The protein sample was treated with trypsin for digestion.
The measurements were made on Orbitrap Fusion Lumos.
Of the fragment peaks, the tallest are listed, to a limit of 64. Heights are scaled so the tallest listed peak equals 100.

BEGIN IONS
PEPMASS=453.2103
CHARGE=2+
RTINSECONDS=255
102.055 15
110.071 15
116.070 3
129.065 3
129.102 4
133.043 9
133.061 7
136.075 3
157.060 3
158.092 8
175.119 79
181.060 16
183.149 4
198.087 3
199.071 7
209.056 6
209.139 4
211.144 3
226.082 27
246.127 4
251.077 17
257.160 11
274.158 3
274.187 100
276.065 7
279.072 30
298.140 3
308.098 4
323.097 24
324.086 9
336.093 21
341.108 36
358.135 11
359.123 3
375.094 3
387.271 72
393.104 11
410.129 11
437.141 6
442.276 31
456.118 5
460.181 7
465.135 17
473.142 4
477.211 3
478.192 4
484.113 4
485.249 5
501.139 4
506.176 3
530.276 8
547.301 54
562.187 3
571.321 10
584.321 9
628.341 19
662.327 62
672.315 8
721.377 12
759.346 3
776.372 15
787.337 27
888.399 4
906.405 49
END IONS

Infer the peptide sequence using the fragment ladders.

The precursor ion (m/z 453.2103, charge 2+) has a neutral mass of 904.406 Da.

Series: y; read from: C-terminus; start: water plus a proton (19.018):
y1 175.119: +156.101 = R
y2 274.187: +99.068 = V
y3 387.271: +113.084 = L/I
y4 547.301: +160.030 = C(+57.02)
y5 662.327: +115.026 = D
y6 776.372: +114.045 = N
Spacing between the final y ion and MH+: 129.04 = E

ENDC(cam)IVR matches; calculated mass 904.407 Da. Telling L from I takes more than these masses.

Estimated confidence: very strong
Assigned peaks: 175.119 y1, 274.187 y2, 387.271 y3, 547.301 y4, 274.158 y4^2+, 662.327 y5, 776.372 y6, 359.123 b3, 158.092 y1-NH3, 257.160 y2-NH3, 530.276 y4-NH3, 759.346 y6-NH3, 226.082 b2-H2O, 341.108 b3-H2O, 501.139 b4-H2O, 102.055 a1, 276.065 internal DC(cam), 133.043 imm(C(cam))